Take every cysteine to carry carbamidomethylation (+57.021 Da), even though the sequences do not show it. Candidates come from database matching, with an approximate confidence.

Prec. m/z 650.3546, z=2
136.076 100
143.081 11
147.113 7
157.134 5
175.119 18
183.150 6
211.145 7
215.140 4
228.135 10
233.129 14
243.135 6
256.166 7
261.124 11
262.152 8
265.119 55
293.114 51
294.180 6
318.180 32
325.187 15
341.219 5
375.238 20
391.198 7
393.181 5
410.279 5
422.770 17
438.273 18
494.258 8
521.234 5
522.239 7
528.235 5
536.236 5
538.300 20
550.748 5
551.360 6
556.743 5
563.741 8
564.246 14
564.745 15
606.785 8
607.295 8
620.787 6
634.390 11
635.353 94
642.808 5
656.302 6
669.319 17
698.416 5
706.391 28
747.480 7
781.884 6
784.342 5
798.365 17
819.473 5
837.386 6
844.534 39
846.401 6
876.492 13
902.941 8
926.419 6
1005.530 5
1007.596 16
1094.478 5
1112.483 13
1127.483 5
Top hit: YEYPINILFK (0.99)
Modified residues: none | Chemical formula: C65H94N12O16 | Monoisotopic mass: 1298.6911 Da | Error: +2.7 ppm | Backbone bonds with an ion: 6 of 9 | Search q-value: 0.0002 | Observed mass: 1298.695 Da | Stretches of unproven order: Y1-E2, N6-L8
Peaks accounted for:
136.076 100 Y immonium
143.081 11 ?
147.113 7 y1
157.134 5 ?
175.119 18 ?
183.150 6 ?
211.145 7 ?
215.140 4 ?
228.135 10 ?
233.129 14 ?
243.135 6 ?
256.166 7 ?
261.124 11 ?
262.152 8 ?
265.119 55 a2
293.114 51 b2
294.180 6 y2
318.180 32 ?
325.187 15 internal PIN
341.219 5 internal INI
375.238 20 ?
391.198 7 ?
393.181 5 ?
410.279 5 ?
422.770 17 y7^2
438.273 18 internal PINI
494.258 8 ?
521.234 5 ?
522.239 7 ?
528.235 5 ?
536.236 5 ?
538.300 20 ?
550.748 5 ?
551.360 6 internal PINIL
556.743 5 ?
563.741 8 ?
564.246 14 ?
564.745 15 ?
606.785 8 ?
607.295 8 ?
620.787 6 ?
634.390 11 y5
635.353 94 ?
642.808 5 ?
656.302 6 ?
669.319 17 ?
698.416 5 ?
706.391 28 ?
747.480 7 y6
781.884 6 ?
784.342 5 ?
798.365 17 ?
819.473 5 ?
837.386 6 ?
844.534 39 y7
846.401 6 ?
876.492 13 ?
902.941 8 ?
926.419 6 ?
1005.530 5 ?
1007.596 16 y8
1094.478 5 ?
1112.483 13 ?
1127.483 5 ?

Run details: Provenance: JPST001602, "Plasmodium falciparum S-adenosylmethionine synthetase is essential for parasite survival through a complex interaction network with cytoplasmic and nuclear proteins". Sample details: organism: Plasmodium falciparum; strain: NF54; extract: streptavidin pull-down of biotinylated proteins; method: nanoLC-MS/MS Orbitrap Exploris 480 DDA positive mode. Proteolysis: trypsin. Fragmentation technique: HCD.